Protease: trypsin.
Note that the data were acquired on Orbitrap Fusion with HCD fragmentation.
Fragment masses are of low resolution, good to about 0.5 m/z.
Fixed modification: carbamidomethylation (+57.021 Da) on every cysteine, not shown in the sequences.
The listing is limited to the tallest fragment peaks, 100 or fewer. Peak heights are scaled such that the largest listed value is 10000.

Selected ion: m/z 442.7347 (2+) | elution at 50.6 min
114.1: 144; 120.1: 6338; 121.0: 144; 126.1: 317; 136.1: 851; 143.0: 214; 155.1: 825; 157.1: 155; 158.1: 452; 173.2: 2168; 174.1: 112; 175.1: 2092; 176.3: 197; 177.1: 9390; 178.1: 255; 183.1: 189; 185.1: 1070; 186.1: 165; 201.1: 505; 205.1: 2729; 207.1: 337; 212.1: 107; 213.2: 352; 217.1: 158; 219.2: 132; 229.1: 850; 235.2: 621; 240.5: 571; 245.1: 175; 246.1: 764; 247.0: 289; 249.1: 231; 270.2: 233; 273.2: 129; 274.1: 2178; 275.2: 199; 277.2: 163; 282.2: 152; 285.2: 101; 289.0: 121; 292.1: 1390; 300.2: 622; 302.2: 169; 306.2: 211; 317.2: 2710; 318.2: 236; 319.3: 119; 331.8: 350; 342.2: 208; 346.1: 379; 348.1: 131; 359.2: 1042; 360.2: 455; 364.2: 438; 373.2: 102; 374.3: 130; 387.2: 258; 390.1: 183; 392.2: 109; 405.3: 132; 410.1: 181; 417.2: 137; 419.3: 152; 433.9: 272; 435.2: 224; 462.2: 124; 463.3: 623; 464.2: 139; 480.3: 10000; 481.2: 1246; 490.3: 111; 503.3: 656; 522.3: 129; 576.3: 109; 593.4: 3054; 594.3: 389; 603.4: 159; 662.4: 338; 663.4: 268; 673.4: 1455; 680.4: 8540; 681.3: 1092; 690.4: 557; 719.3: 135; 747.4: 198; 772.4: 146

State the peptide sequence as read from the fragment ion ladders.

Charge 2+ and m/z 442.7347 put the neutral mass of the precursor at 883.455 Da.

From a start of water plus a proton (19.018), the y ions read from the C-terminal end:
y1 175.1: +156.1 = R
y2 246.1: +71.0 = A
y3 317.2: +71.1 = A
y4 480.3: +163.1 = Y
y5 593.4: +113.1 = L/I
y6 680.4: +87.0 = S
The whole peptide (MH+) lies 204.1 above the last y ion, matching a gap, perhaps F + G, or G + M(+15.99)

Here is the b series, read from the N-terminus and starting from a proton (1.007):
b2 205.1: +204.1 = a gap, perhaps F + G, or G + M(+15.99)
b3 292.1: +87.0 = S

Putting the steps together: [gap 204.1]SLYAAR. This is not a full sequence. Each L may be isoleucine.

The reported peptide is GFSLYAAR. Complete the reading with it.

- GF: calculated 204.090, observed 204.1
Calculated mass 883.455 Da; observed 883.455 Da.

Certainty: 99%
Peak annotations:
120.1	immonium F
136.1	immonium Y
158.1	y1-NH3
175.1	y1
177.1	a2
205.1	b2
229.1	y2-NH3
246.1	y2
274.1	b3-H2O
292.1	b3
300.2	y3-NH3
317.2	y3
387.2	b4-H2O
433.9	parent-H2O++
463.3	y4-NH3
464.2	y4-NH3 iso1
480.3	y4
481.2	y4 iso1
593.4	y5
594.3	y5 iso1
662.4	y6-H2O
680.4	y6
681.3	y6 iso1